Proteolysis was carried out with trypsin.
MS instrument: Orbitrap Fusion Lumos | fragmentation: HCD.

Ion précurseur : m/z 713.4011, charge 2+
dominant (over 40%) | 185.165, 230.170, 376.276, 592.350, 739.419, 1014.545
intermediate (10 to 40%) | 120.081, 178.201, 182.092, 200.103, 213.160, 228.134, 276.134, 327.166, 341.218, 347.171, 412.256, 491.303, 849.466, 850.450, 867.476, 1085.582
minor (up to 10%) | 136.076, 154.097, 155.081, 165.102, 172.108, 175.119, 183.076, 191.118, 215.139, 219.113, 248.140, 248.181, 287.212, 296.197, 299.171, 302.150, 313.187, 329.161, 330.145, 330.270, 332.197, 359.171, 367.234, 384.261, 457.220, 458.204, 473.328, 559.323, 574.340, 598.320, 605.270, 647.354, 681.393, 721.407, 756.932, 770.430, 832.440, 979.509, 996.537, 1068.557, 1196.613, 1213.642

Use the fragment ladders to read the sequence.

In neutral form, the 2+ precursor at m/z 713.4011 has a mass of 1424.788 Da.

y ions, from the C-terminus, starting at water plus a proton (19.018):
y1 376.276: +357.258 = K(+229.16)
y2 491.303: +115.027 = D
y3 592.350: +101.047 = T
y4 739.419: +147.069 = F
y5 867.476: +128.057 = Q
y6 1014.545: +147.069 = F
y7 1085.582: +71.037 = A
y8 1213.642: +128.060 = Q
MH+ exceeds the last y ion by 212.15, corresponding to a gap (could be L/I + V, in either order)

Reading from the N-terminal end, the b series starts at a proton (1.007):
b2 213.160: +212.153 = a gap (could be L/I + V, in either order)
b3 341.218: +128.058 = Q
b4 412.256: +71.038 = A
b5 559.323: +147.067 = F

These steps get as far as [212.153 Da]QAFQFTDK[TMT6plex], leaving the gaps open.

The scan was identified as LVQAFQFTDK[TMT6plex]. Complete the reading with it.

212.153: LV, 212.152 by calculation
Its calculated mass is 1424.787 Da, and the precursor gives 1424.788.

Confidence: 0.99
Annotated peaks:
mz,ion
376.276,y1
491.303,y2
592.350,y3
739.419,y4
867.476,y5
1014.545,y6
1085.582,y7
1213.642,y8
213.160,b2
341.218,b3
412.256,b4
559.323,b5
574.340,y3-18
721.407,y4-18
849.466,y5-18
850.450,y5-17
996.537,y6-18
1068.557,y7-17
1196.613,y8-17
598.320,y8-18(2+)
185.165,a2
384.261,a4
172.108,internal QA-28
191.118,internal AF-28
200.103,internal QA
219.113,internal AF
228.134,internal VQ
248.140,internal FQ-28
276.134,internal FQ
299.171,internal VQA
347.171,internal QAF
120.081,Imm-F
230.170,tag ion